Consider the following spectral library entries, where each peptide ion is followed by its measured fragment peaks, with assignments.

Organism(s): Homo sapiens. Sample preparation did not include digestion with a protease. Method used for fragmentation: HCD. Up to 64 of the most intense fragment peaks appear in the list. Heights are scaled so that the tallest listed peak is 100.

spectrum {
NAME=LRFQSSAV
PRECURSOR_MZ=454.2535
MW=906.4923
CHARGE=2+
(707.3475,100)
(173.1287,95)
(762.4260,34) [a_7]
(790.4211,27) [b_7]
(719.3839,25) [b_6]
(118.0865,24) [y_1]
(620.3154,18)
(701.3740,16) [b_6-18]
(201.1237,16)
(436.2761,14)
(563.2931,14)
(189.1238,13) [y_2]
(691.3931,13) [a_6]
(282.1506,11)
(545.3239,9) [b_4]
(253.1655,7) [b_2-17]
(120.0808,7) [imm(F)]
(259.1667,6)
(466.2427,6)
(445.2865,6)
(143.1183,6)
(692.3878,5)
(632.3496,5) [b_5]
(319.1718,5)
(342.1857,5)
(270.1930,5) [b_2]
(689.3445,4)
(614.3433,4) [b_5-18]
(333.6725,4)
(604.3566,4) [a_5]
(110.0714,4)
(690.3294,4)
(128.1069,3)
(175.1192,3)
(351.1920,3) [b_6-18^2+]
(456.2568,3)
(337.1929,3)
(445.7827,3)
(228.0985,3)
(178.2701,3)
(273.1636,3) [b_4^2+]
(434.2868,3)
(129.1023,3)
(159.0771,3)
(517.3254,3) [a_4]
(772.4052,3) [b_7-18]
(276.1334,2)
(673.3752,2)
(615.3384,2)
(444.7822,2)
(157.0609,2)
(242.1138,2)
(794.4413,2)
(302.1460,2)
(307.6739,2) [b_5-18^2+]
(760.4147,2)
(288.1580,2)
(136.0757,2)
(417.2602,2) [b_3]
(217.6479,2)
(150.0585,2)
(131.0815,2)
(286.1756,2)
(486.2769,2)
}
How sure: almost certain